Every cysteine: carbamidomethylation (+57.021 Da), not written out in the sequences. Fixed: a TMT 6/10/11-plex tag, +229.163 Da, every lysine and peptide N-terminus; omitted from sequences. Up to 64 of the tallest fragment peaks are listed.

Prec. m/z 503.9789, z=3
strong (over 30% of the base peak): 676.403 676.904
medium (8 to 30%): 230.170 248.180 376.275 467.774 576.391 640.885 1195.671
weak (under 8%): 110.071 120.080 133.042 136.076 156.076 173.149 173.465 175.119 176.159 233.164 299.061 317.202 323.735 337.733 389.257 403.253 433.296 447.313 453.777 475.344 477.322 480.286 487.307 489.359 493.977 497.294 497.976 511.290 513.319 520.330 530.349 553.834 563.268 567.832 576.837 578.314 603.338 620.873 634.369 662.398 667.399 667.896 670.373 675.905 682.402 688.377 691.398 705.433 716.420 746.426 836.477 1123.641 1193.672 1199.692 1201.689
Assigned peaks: 376.275 is y(1) +K, 489.359 is y(2) +L, 576.391 is y(3) +S, 705.433 is y(4) +E, 836.477 is y(5) +M, 317.202 is b(1) +S, 337.733 is b(2) 2+ +K, 403.253 is b(3) 2+ +M, 467.774 is b(4) 2+ +E, 511.290 is b(5) 2+ +S, 567.832 is b(6) 2+ +L, 497.976 is prec-H2O 3+, 230.170 is tag ion
Proposed peptide: SKMESLK
Confidence in the match: very high, 99%
Mods: only the fixed ones | Elemental formula: C58[13C]12H123N12[15N]3O18S | Monoisotopic mass: 1508.9205 Da | Mass error: -3.7 ppm | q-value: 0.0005 | Source protein: Putative oxysterol binding protein (CTHT_0051110, G0SDA8) | Protein positions: 1612-1618

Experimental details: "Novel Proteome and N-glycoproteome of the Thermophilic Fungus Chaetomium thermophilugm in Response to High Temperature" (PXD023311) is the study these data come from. Derived from Thermochaetoides thermophila. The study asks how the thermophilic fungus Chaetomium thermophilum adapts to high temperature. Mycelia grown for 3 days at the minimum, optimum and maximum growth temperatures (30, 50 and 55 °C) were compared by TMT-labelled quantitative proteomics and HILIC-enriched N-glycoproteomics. Experimental condition: strain: CGMCC 3.17990; material: mycelium; medium: CCM medium; time: 3 days growth; temperature: 30, 50 and 55 °C mixed in one TMT set; fraction: 16. The protease here was trypsin. Mass spectrometer: Q Exactive Plus. Fragmentation method: HCD.